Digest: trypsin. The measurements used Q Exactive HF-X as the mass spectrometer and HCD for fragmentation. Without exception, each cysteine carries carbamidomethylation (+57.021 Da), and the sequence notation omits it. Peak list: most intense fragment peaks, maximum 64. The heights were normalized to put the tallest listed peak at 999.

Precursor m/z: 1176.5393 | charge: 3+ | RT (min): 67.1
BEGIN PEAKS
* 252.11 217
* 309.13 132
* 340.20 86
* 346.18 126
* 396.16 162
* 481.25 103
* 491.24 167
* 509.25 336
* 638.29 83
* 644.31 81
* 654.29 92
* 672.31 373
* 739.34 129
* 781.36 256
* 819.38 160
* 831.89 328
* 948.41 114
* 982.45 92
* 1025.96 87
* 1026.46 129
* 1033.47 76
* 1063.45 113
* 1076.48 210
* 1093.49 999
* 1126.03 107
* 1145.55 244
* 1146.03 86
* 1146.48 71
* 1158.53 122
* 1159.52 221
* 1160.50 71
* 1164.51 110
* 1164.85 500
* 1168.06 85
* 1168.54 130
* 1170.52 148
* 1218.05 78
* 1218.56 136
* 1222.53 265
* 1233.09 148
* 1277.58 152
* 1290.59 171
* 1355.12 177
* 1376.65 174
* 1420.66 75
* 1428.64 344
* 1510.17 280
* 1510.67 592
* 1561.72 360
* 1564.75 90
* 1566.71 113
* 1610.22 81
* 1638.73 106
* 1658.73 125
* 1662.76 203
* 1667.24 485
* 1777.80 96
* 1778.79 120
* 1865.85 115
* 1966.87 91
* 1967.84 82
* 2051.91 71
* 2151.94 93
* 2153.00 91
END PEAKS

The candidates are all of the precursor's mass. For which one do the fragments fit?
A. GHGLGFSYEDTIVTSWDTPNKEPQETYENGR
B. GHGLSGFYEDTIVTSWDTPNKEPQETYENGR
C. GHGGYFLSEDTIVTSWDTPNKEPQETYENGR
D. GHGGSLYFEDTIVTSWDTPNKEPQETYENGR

Answer: D, GHGGSLYFEDTIVTSWDTPNKEPQETYENGR. b and y ions matched: 31 for A, 33 for B, 33 for C and 39 for D.

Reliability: confident
Annotation: y9 1093.49, y25++ M+1 1510.67, y29++ 1667.24, b7 672.31, y13 1561.72, y24++ 1428.64, b6 509.25, y14++ 831.89, y25++ 1510.17, y10 1222.53, y13++ 781.36, b3 252.11, y18++ 1076.48, y14 1662.76, y23++ 1355.12, b13 1376.65, y22++ 1290.59, b6-H2O 491.24, b5 396.16, b8 819.38, b12 1277.58, y21++ 1233.09, precursor-H2O+++ 1170.52, b22++ M+1 1218.56, b4 309.13, y6 739.34, y17++ M+1 1026.46, y3 346.18, y29-NH3++ 1658.73, y15 M+1 1778.79, b17 1865.85, b9 948.41, b10 1063.45, y26++ 1566.71, b11 1164.51, y19++ 1126.03, y28++ 1638.73, a6 481.25, y15 1777.80, y18 2151.94, b7-H2O 654.29, y16++ 982.45, b18 1966.87, b15 1564.75, y17++ 1025.96, internal-PNK 340.20, y5 638.29, a7 644.31, y27++ 1610.22, b22++ 1218.05, b11-H2O 1146.48